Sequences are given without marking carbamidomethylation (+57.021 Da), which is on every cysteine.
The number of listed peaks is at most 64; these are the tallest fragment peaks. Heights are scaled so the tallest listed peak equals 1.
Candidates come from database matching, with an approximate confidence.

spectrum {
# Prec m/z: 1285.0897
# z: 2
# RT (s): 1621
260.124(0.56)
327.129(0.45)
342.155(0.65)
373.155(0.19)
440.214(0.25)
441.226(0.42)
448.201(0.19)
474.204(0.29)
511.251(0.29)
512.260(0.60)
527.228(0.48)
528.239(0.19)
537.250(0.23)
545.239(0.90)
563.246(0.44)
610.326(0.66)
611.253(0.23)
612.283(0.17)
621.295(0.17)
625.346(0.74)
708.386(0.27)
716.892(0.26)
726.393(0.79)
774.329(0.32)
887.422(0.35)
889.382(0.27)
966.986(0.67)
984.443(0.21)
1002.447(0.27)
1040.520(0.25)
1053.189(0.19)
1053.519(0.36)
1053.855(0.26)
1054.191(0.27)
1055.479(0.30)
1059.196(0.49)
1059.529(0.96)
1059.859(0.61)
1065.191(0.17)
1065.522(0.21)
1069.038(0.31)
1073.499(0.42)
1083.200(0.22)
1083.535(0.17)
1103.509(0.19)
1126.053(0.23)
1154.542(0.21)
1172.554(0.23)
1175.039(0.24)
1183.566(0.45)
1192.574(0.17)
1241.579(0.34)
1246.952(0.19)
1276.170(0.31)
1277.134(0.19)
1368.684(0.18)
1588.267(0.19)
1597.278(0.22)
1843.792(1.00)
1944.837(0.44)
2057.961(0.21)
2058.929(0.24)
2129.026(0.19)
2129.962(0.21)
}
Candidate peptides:
1. GHFVALTPDDEDTNAVLYYGDEK - 0.90
Modifications: none
Share of listed intensity explained: 28%
Cleavages seen: 9 of 22
Residues whose order the peaks leave open: G1-F3, P8-D10, E11-V16, G20-K23
Fragment annotation:
| m/z | ion |
|---|---|
| 342.155 | b3+ |
| 441.226 | b4+ |
| 448.201 | y4+ |
| 512.260 | b5+ |
| 625.346 | b6+ |
| 708.386 | b7-H2O+ |
| 726.393 | b7+ |
| 774.329 | y6+ |
| 887.422 | y7+ |
| 1053.519 | b10+ |
| 1154.542 | y10-NH3+ |
| 1843.792 | y16+ |
| 1944.837 | y17+ |

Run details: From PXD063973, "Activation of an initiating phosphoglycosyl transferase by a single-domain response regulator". The sample under study is from Myxococcus xanthus DK 1622. Sample conditions: strain: DK1622 background; material: cells. Digestion of the proteins employed trypsin. The spectra come from Orbitrap Exploris 480, and fragmentation was by HCD.